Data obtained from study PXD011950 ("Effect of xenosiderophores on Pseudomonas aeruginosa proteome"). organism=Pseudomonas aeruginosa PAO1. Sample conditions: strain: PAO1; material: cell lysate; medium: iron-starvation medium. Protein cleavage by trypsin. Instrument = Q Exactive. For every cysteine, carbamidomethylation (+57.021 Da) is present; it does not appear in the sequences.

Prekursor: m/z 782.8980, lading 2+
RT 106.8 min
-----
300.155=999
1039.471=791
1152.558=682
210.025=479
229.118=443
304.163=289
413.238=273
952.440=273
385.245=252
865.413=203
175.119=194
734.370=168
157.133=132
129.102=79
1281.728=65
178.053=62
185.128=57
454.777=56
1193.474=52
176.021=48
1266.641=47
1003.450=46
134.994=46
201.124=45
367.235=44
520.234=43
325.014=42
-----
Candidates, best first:
- IDAILSSMTITDER: confident
Mods: none | Chemical formula: C65H113N17O25S | Monoisotopic mass: 1563.7814 Da | Mass error: +0.0 ppm | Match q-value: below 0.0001 | Protein match: L-arginine-binding protein (aotJ, G3XD47) | Protein positions: 84-97 | Organism: Pseudomonas aeruginosa | Precursor neutral mass: 1563.781 Da
Interpreted peaks:
- 157.133: int AI-CO
- 175.119: y1
- 185.128: int AI
- 201.124: a2
- 229.118: b2
- 300.155: b3
- 304.163: y2
- 385.245: a4
- 413.238: b4
- 520.234: y4
- 734.370: y6
- 865.413: y7
- 952.440: y8
- 1039.471: y9
- 1152.558: y10